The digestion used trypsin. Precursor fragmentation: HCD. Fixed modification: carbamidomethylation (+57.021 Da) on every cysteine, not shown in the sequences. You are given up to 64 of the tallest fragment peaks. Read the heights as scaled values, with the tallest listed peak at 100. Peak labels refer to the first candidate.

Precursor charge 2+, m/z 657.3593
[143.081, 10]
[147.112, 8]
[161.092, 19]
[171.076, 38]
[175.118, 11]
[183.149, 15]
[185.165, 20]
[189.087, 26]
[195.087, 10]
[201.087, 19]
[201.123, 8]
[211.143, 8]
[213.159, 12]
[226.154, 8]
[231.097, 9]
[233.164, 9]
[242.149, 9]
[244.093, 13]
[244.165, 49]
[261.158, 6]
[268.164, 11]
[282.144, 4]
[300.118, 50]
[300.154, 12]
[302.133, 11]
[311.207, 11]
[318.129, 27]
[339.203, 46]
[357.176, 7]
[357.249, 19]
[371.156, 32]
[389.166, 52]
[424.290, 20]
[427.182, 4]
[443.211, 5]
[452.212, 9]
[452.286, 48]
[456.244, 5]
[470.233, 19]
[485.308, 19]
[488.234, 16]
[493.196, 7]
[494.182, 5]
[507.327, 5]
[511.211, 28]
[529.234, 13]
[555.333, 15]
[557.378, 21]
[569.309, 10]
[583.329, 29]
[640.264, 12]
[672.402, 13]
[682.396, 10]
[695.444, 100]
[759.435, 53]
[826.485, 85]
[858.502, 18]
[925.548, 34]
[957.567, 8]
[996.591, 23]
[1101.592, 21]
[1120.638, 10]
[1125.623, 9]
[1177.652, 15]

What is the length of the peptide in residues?
13 residues long.

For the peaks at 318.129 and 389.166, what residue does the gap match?
The gap is 71.037, which matches alanine (A), residue mass 71.037.

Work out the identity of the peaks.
{"y7": 695.444, "y8": 826.485, "b4": 389.166, "b3-H2O": 300.118, "y2": 244.165, "internal PIGAL": 452.286, "internal PIGA": 339.203, "b2-H2O": 171.076, "y9": 925.548, "b4-H2O": 371.156, "b3": 318.129, "b2": 189.087, "y10": 996.591, "a2": 161.092, "y3": 357.249, "internal EA": 201.087, "y5": 485.308, "b5": 488.234, "internal PI-CO": 183.149, "internal EAV": 300.154, "internal TEA": 302.133, "internal PIG": 268.164, "internal TE": 231.097, "y11": 1125.623, "internal IGA": 242.149, "y1": 147.112, "internal PI": 211.143, "y2-H2O": 226.154, "internal EAV-H2O": 282.144}

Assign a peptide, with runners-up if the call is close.
1. STEAVMPIGALPK (prob. 99%)

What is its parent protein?
YkuD domain-containing protein (B9G79_01655, A0A1Z3N4G4, Bdellovibrio bacteriovorus), residues 20 to 32.